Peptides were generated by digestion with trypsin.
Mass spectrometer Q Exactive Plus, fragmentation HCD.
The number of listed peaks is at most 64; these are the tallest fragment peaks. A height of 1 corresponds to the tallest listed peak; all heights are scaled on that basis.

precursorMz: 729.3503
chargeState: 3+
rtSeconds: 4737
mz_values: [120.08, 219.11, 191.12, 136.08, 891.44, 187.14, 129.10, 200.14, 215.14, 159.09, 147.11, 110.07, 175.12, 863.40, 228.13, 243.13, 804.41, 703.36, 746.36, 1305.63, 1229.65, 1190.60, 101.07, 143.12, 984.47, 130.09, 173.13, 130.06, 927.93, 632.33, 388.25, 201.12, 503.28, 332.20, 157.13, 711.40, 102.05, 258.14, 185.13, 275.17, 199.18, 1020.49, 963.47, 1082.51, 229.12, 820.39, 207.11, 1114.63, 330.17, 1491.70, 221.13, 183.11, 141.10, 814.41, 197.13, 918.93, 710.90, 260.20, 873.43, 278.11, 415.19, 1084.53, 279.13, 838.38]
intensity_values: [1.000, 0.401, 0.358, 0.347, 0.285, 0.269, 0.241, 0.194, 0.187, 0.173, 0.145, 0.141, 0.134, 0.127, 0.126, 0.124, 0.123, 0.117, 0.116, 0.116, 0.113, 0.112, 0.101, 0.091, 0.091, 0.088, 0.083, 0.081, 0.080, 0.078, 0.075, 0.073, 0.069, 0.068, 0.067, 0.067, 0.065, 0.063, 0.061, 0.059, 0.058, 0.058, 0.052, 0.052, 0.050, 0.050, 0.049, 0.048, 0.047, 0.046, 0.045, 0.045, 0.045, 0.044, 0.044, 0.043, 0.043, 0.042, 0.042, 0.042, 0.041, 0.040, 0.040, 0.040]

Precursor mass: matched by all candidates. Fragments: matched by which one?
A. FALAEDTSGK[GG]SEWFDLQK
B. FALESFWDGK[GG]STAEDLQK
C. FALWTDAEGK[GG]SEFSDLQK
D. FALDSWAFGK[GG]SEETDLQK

B (FALESFWDGK[GG]STAEDLQK). The b and y ions that match come to 9 for A, 18 for B, 9 for C and 9 for D.

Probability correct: 0.99
Peak assignments:
  101.07 imm. Q
  102.05 imm. E
  120.08 imm. F
  129.10 y1-H2O
  130.09 y1-NH3
  147.11 y1
  157.13 int(AL-CO)
  159.09 imm. W
  185.13 int(AL)
  191.12 a2
  201.12 int(DL-CO)
  215.14 int(LE-CO)
  219.11 b2
  229.12 int(DL)
  243.13 int(LE)
  258.14 y2-NH3
  275.17 y2
  330.17 int(LES)
  332.20 b3
  388.25 y3
  415.19 int(DGK[GG])
  503.28 y4
  632.33 y5
  703.36 y6
  746.36 y12(2+)
  804.41 y7
  863.40 y14(2+)
  873.43 y8-H2O
  891.44 y8
  918.93 y15-H2O(2+)
  927.93 y15(2+)
  984.47 y16(2+)
  1020.49 b17(2+)
  1190.60 y10
  1305.63 y11
  1491.70 y12